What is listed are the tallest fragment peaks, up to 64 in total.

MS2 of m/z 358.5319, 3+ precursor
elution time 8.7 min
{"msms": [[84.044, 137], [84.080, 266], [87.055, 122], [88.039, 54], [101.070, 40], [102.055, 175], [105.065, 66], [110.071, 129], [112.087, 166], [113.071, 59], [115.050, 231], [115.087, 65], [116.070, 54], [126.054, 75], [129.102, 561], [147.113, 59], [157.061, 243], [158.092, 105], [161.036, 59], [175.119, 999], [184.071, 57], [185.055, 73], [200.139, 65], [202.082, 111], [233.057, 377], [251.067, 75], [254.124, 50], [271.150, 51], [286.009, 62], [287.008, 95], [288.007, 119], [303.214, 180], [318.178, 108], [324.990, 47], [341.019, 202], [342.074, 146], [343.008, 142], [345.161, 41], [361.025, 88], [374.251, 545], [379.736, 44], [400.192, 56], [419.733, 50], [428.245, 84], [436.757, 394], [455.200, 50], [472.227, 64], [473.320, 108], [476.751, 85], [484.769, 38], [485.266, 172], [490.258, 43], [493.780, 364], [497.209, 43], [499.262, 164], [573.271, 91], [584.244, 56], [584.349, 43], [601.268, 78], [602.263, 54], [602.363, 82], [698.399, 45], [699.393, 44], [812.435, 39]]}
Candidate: SNNREVAKR, 0.99
Calculated mass: 1072.5738 Da; Precursor mass error: +0.1 ppm; Share of listed intensity explained: 58%; Cleavages seen: 8 of 8; Organism: Homo sapiens; Neutral mass: 1072.574 Da; Residues whose order the peaks leave open: none
Peak identities:
E-H2O immonium: 84.044
K-NH3 immonium: 84.080
N immonium: 87.055
E immonium: 102.055
R-NH3 immonium: 112.087
y1-NH3: 158.092
y1: 175.119
b2-H2O: 184.071
b2-NH3: 185.055
AK internal: 200.139
b2: 202.082
NR internal: 271.150
y2: 303.214
y3: 374.251
y6(2+): 379.736
NRE internal: 400.192
y7-NH3(2+): 428.245
y7(2+): 436.757
b4-NH3: 455.200
b4: 472.227
y4: 473.320
y8-H2O(2+): 484.769
y8-NH3(2+): 485.266
y8(2+): 493.780
NREV internal: 499.262
a5: 573.271
b5-NH3: 584.244
y5-H2O: 584.349
b5: 601.268
y5: 602.363

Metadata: Biological source: Homo sapiens. Experimental condition: strain: J-Lat 10.6 (latently HIV-1-infected Jurkat); material: cell lysate; extract: RNA pull-down eluate. Proteins were digested with trypsin. The instrument in this experiment was Orbitrap Fusion Lumos; ions were fragmented by HCD.